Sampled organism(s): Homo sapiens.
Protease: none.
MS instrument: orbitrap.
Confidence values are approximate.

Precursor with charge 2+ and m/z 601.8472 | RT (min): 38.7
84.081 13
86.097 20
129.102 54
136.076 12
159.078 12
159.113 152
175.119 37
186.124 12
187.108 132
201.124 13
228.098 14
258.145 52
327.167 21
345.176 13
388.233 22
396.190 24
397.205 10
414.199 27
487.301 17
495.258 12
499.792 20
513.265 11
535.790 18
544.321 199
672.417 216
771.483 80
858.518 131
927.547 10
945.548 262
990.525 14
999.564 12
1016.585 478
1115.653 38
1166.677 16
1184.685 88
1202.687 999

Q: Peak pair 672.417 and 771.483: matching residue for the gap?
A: That is a gap of 99.066, so it matches valine (V) (residue mass 99.068).

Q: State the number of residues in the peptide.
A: The peptide is 12 residues long.

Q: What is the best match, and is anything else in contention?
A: SVASSVKGVVNR
Assignment confidence: 0.99

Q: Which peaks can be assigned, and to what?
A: 1202.687 precursor+ | 1016.585 y10+ | 945.548 y9+ | 672.417 y6+ | 544.321 y5+ | 159.113 a2+ | 187.108 b2+ | 858.518 y8+ | 771.483 y7+ | 258.145 b3+ | 1115.653 y11+ | 175.119 y1+ | 414.199 b5-H2O+ | 388.233 y3+ | 327.167 b4-H2O+ | 499.792 y10-H2O++ | 487.301 y4+ | 345.176 b4+ | 84.081 immonium K-NH3 | 159.078 internal-AS | 186.124 internal-KG | 999.564 y10-NH3+ | 513.265 b6-H2O+ | 927.547 y9-H2O+

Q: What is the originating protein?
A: Dehydrogenase/reductase SDR family member 6 (BDH2, Q9BUT1), residues 133 to 144.

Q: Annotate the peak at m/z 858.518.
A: The identity of the m/z 858.518 peak is y8+: the last 8 residues (SVKGVVNR), charge 1+.

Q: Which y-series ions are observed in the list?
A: y1, y3, y4, y5, y6, y7, y8, y9, y10 and y11.

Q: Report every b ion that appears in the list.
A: b2, b3 and b4.